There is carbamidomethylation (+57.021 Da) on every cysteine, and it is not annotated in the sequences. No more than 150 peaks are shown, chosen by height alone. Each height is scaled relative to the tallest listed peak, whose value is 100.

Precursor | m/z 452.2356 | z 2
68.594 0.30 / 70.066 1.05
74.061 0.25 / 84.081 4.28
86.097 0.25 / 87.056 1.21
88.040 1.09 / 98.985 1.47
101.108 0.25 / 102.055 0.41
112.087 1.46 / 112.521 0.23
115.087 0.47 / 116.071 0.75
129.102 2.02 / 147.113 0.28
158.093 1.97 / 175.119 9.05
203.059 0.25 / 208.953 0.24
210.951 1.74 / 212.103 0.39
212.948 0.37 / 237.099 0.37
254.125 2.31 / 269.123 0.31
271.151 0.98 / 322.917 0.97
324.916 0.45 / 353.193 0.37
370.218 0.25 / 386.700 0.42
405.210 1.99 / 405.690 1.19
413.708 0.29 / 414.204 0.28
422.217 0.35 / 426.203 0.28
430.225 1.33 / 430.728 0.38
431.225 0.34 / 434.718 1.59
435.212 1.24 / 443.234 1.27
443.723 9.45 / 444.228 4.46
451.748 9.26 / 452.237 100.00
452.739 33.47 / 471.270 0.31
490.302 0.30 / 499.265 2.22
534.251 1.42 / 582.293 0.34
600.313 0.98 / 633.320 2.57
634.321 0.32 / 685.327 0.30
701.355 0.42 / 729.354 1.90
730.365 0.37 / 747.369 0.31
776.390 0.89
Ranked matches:
1. NRVETER [near certain]
Calculated mass: 902.4570 Da
Explained intensity: 83%
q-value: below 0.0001
Observed mass: 902.457 Da
Annotated peaks:
175.119 y1+
405.210 y3+
534.251 y4+
633.320 y5+
271.151 b2+
370.218 b3+
499.265 b4+
600.313 b5+
729.354 b6+
158.093 y1-NH3+
386.700 y6-NH3++
254.125 b2-NH3+
353.193 b3-NH3+
582.293 b5-H2O+
87.056 a1+
471.270 a4+
701.355 a6+
443.234 parent-H2O++
443.723 parent-NH3++
452.237 parent++
74.061 imm(T)
102.055 imm(E)
112.087 imm(R-NH3)
444.228 parent-NH3++ 13C
452.739 parent++ 13C
634.321 y5+ 13C

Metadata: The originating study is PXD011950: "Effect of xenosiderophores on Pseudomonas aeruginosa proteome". The biological source of the sample is Pseudomonas aeruginosa PAO1. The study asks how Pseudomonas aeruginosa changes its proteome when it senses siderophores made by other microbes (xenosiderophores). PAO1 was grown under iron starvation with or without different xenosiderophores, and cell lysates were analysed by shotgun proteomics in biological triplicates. Experimental condition: strain: PAO1; material: cell lysate; medium: iron-starvation medium. For digestion, trypsin was used. Acquisition was done on Q Exactive.